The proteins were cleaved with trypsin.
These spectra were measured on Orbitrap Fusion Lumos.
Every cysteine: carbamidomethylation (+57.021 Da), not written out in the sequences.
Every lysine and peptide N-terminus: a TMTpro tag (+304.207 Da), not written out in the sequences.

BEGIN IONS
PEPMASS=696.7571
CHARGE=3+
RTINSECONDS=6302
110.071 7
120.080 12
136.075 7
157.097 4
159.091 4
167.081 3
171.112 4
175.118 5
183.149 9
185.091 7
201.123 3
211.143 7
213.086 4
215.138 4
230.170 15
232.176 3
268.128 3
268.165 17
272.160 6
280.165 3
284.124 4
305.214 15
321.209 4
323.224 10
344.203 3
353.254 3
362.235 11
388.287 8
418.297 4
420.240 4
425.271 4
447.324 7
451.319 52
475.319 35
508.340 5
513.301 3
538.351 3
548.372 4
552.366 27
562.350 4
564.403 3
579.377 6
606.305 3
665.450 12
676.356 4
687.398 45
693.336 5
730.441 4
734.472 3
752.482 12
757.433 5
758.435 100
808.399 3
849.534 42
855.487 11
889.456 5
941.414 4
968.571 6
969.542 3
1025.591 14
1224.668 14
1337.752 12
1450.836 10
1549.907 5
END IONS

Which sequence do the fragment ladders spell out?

The precursor has m/z 696.7571 and charge 3+, which gives a neutral mass of 2087.249 Da.

The y series is read from the C-terminus and starts from water plus a proton (19.018):
y1 451.319: +432.301 = K(+304.21)
y2 552.366: +101.047 = T
y3 665.450: +113.084 = L/I
y4 752.482: +87.032 = S
y5 849.534: +97.052 = P
Taking the last y ion from MH+ leaves 1238.72 = a stretch of undetermined residues

b series read N-terminus first; origin at a proton (1.007):
b1 362.235: +361.228 = G with the terminal +304.21
b2 475.319: +113.084 = L/I
b4 687.398: +212.079 = perhaps D + P (order unknown)
b5 758.435: +71.037 = A
b6 855.487: +97.052 = P
b7 968.571: +113.084 = L/I
b8 1025.591: +57.020 = G

The complement of y 849.534 lies 214.14 from b 1025.591: perhaps L/I + T (order unknown)

Partial sequence: GL<gap 212.079>APLG<gap 214.14>PSLTK. L = Leu or Ile.

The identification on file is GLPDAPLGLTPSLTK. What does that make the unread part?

212.079 = PD (calculated 212.080)
214.14 = LT (calculated 214.132)
Peptide mass: 2087.249 Da (calculated).

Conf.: almost certain
Peak annotations:
y1: 451.319
y2: 552.366
y3: 665.450
y4: 752.482
y5: 849.534
y5++: 425.271
b1: 362.235
b2: 475.319
b4: 687.398
b5: 758.435
b6: 855.487
b7: 968.571
b8: 1025.591
y4-H2O: 734.472
a2: 447.324
a5: 730.441
int PS-CO: 157.097
int PS-H2O: 167.081
int LG: 171.112
int LP-CO: 183.149
int PS: 185.091
int SL: 201.123
int LP: 211.143
int PD: 213.086
int LT: 215.138
int PLG: 268.165
int GLT: 272.160
int PDA: 284.124
whole tag: 305.214